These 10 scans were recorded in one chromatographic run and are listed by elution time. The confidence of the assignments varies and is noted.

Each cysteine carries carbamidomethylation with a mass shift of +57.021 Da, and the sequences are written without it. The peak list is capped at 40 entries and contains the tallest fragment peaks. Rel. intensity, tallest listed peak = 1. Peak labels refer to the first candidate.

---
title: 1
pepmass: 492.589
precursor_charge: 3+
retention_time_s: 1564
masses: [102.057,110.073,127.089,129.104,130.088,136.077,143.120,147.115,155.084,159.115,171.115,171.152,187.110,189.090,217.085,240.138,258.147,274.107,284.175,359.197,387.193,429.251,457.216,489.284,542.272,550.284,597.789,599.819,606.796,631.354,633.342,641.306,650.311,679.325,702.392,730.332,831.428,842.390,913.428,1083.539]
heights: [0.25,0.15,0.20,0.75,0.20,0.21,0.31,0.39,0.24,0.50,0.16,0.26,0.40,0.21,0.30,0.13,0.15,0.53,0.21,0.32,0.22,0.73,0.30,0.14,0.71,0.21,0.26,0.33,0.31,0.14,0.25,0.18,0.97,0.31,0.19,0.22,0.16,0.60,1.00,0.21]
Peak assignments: 147.12 (y1+ +K), 387.19 (b4+), 1083.54 (b11+), 130.09 (y1-NH3+), 258.15 (y2-H2O+), 155.08 (b2-H2O+)
Putative peptide: TAVDWGISVPGDEK as its M+2 isotope, 55%; another sequence or form, 45%

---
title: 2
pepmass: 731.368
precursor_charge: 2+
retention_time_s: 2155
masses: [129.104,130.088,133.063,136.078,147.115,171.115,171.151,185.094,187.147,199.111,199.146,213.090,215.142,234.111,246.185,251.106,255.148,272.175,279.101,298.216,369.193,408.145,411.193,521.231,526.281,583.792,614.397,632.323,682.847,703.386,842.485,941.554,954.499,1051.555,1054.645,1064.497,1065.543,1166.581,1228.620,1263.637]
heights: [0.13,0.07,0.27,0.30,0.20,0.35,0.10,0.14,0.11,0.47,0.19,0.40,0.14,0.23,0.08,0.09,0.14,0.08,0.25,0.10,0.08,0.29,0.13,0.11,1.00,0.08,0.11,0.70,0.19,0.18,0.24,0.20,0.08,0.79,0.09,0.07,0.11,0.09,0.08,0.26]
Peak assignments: 147.12 (y1+ +K), 246.19 (y2+ +V), 954.50 (y9+), 1051.56 (y10+ +P), 526.28 (y10++), 1166.58 (y11+ +D), 583.79 (y11++), 1263.64 (y12+ +P), 632.32 (y12++), 682.85 (y13++ +T), 199.11 (b2+ +PT), 411.19 (b4+ +PD), 129.10 (y1-H2O+), 130.09 (y1-NH3+), 171.12 (a2+), 185.09 (int PD-CO), 213.09 (int PD), 136.08 (Imm-Y)
Putative peptide: PTPDPGNSSVYTVK, 90%

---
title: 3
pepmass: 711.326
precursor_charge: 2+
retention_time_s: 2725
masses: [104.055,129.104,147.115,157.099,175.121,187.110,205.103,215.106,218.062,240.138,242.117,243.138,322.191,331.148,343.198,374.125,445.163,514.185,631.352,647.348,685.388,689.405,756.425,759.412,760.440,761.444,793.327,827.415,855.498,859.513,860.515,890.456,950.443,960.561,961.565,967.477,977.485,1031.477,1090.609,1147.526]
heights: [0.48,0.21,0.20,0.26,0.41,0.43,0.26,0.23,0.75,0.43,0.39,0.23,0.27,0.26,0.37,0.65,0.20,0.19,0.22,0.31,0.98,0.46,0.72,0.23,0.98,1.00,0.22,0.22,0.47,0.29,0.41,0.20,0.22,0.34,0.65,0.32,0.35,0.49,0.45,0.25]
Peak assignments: 147.12 (y1+ +K), 631.35 (y5+), 759.41 (y6+ +Q), 890.46 (y7+ +M), 977.49 (y8+ +S), 374.13 (b3+ +Q(-17.03)MM), 445.16 (b4+ +A), 129.10 (y1-H2O+), 514.19 (b5-H2O+), 104.06 (Imm-M)
Putative peptide: Q(-17.03)MMASMQVQQEK, 70%; ATSMGM(+15.99)NDYIFR, 10%; another sequence or form, 20%
Different peptides fit this precursor.

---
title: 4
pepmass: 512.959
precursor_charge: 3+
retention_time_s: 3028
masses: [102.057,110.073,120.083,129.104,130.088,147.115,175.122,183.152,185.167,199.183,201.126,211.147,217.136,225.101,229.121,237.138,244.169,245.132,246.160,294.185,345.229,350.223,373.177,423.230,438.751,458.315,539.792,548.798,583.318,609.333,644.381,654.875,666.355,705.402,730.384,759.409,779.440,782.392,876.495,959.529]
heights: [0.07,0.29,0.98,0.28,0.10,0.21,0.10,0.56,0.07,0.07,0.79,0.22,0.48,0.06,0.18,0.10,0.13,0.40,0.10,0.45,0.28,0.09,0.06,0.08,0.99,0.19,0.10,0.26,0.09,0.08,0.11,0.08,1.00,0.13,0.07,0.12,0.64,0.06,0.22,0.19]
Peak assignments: 175.12 (y1+ +R), 246.16 (y2+ +A), 345.23 (y3+ +V), 458.32 (y4+ +I), 294.19 (y5++ +E), 644.38 (y6+ +G), 759.41 (y7+ +N(+0.98)), 959.53 (y9+ +SI), 548.80 (y10++ +H), 654.88 (y12++ +LV), 229.12 (b2+ +DL), 539.79 (y10-H2O++), 201.13 (a2+), 350.22 (int LVH), 373.18 (int SIN(+0.98)G), 102.06 (Imm-E), 110.07 (Imm-H)
Putative peptide: DLLVHSIN(+0.98)GEIVAR, 95%

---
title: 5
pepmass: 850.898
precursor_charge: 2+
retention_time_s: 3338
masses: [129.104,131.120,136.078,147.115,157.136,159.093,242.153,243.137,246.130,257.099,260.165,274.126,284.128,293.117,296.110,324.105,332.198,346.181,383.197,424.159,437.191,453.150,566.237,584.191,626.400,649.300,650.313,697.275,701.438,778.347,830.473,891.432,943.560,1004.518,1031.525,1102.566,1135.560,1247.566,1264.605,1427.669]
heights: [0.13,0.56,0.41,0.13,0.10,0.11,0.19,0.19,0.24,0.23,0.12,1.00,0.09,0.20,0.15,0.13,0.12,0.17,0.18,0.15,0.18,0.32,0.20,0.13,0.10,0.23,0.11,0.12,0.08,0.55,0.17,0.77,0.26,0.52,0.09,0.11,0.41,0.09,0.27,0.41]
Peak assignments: 147.12 (y1+ +K), 332.20 (y3+ +NA), 649.30 (y6+ +N(-17.03)GY), 778.35 (y7+ +E), 891.43 (y8+ +L), 1004.52 (y9+ +L), 1135.56 (y10+ +M), 1264.61 (y11+ +E), 1427.67 (y12+ +Y), 274.13 (b2+ +LC), 437.19 (b3+ +Y), 566.24 (b4+ +E), 697.28 (b5+ +M), 129.10 (y1-H2O+), 246.13 (a2+), 243.14 (int LE), 293.12 (int YE), 296.11 (int CY-CO), 324.11 (int CY), 424.16 (int YEM), 453.15 (int CYE), 584.19 (int CYEM), 136.08 (Imm-Y)
Putative peptide: LCYEMLLEN(-17.03)GYNAK, 70%; another sequence or form, 30%

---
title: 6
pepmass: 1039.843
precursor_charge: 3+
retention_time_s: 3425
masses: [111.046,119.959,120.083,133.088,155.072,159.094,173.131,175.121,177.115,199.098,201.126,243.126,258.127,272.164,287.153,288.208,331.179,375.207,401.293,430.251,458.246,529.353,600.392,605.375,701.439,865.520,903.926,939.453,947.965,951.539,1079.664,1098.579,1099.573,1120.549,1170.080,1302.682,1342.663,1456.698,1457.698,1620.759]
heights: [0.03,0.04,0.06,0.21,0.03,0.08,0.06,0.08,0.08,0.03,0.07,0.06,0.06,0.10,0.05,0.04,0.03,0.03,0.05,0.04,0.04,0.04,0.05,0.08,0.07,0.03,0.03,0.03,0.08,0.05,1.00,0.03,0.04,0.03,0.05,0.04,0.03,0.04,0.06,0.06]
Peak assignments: -
Putative peptide: no peptide assigned

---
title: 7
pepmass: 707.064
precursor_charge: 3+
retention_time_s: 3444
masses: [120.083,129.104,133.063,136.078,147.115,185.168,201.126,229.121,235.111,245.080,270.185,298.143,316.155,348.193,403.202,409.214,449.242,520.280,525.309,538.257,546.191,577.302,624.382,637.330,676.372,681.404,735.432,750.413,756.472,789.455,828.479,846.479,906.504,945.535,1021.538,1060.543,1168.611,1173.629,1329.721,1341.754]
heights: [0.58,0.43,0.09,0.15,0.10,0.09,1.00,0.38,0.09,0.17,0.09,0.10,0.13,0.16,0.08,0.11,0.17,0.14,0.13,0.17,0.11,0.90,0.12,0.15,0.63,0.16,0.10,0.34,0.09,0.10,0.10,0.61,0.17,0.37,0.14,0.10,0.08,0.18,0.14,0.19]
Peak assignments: 147.12 (y1+ +K), 348.19 (y4+ +GSG), 449.24 (y5+ +T), 520.28 (y6+ +A), 577.30 (y7+ +G), 676.37 (y8+ +V), 789.46 (y9+ +I), 846.48 (y10+ +G), 1341.75 (y15+), 735.43 (y16++ +K), 828.48 (y18++ +SV), 229.12 (b2+ +DI), 316.16 (b3+ +S), 1060.54 (b10+), 1173.63 (b11+ +L), 1329.72 (b13+ +VG), 129.10 (y1-H2O+), 298.14 (b3-H2O+), 201.13 (a2+), 235.11 (int SF), 270.19 (int LVG), 120.08 (Imm-F)
Putative peptide: DISFSVKPGELVGIVGATGSGK as its M+1 isotope, 99%

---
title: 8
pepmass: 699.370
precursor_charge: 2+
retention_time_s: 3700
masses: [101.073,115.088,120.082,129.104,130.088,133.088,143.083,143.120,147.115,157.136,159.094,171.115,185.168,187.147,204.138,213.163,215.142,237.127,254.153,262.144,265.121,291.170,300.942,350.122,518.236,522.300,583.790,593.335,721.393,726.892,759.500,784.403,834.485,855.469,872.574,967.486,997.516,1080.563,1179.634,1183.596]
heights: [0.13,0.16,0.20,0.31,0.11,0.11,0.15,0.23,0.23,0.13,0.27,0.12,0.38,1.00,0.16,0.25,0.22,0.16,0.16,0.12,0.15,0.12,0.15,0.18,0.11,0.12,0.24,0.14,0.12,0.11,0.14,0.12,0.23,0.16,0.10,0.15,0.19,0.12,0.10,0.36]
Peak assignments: 147.12 (y1+ +K), 262.14 (y2+ +D), 522.30 (y4+ +FL), 593.34 (y5+ +A), 721.39 (y6+ +Q), 834.49 (y7+ +L), 997.52 (y8+ +M(+31.99)), 1183.60 (y9+ +W), 215.14 (b2+ +TI), 129.10 (y1-H2O+), 130.09 (y1-NH3+), 583.79 (y9-NH3++), 187.15 (a2+), 350.12 (int WM(+31.99)), 101.07 (Imm-Q), 120.08 (Imm-F), 159.09 (Imm-W)
Putative peptide: TIWM(+31.99)LQAFLDK, 85%; TIW(+31.99)MLQAFLDK, 5%
The peaks do not settle the modification site.

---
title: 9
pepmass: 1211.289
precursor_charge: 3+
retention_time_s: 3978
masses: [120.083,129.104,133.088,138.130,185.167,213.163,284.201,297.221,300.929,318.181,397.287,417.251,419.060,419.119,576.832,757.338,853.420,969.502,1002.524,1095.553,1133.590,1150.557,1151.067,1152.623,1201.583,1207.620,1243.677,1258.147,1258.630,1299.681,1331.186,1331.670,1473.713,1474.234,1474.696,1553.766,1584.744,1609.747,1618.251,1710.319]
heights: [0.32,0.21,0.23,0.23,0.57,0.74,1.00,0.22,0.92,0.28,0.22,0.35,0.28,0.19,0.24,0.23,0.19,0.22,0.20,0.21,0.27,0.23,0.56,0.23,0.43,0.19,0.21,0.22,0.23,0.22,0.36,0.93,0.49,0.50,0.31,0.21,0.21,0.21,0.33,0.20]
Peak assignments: 318.18 (y3+ +NGK), 417.25 (y4+ +V), 213.16 (b2+ +VI), 284.20 (b3+ +A), 397.29 (b4+ +L), 969.50 (b9+), 129.10 (y1-H2O+), 185.17 (a2+), 120.08 (Imm-F)
Putative peptide: VIALEDDNVFLTGDIM(+15.99)DFWRPVYSETAVVNGK as its M+2 isotope, 45%; VIALEDDNVFLTGDIMDFW(+15.99)RPVYSETAVVNGK as its M+2 isotope, 15%; another sequence or form, 40%
The peaks do not settle the modification site.

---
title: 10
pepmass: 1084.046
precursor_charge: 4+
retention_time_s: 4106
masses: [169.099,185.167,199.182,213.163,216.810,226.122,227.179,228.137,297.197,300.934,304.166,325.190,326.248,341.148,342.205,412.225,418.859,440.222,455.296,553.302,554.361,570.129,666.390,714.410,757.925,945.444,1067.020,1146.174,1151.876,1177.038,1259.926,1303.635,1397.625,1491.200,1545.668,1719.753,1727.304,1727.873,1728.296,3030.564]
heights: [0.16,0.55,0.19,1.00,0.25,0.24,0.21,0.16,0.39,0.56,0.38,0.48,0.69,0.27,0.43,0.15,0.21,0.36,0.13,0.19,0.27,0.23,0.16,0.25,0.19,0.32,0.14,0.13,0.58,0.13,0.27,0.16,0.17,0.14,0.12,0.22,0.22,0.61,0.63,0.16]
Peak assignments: 304.17 (y2+ +ER), 1545.67 (y12+), 1397.63 (y23++), 1727.30 (y29++), 1151.88 (y29+++), 1259.93 (y33+++), 213.16 (b2+ +VI), 326.25 (b3+ +L), 554.36 (b5+ +LD), 185.17 (a2+), 226.12 (int PAG), 228.14 (int AGV), 325.19 (int PAGV), 341.15 (int DPAG), 342.21 (int LLD)
Putative peptide: VILLDPAGVPFTQSVAEELANEEHLIFICGHYEGYDER as its M+2 isotope, 55%; another sequence or form, 45%

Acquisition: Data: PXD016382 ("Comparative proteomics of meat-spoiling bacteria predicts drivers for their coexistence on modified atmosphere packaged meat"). Recorded for this sample: material: bacterial cells; medium: meat simulation medium; time: exponential growth phase. The proteins were cleaved with trypsin. Recorded with HCD fragmentation (instrument: Q Exactive HF-X).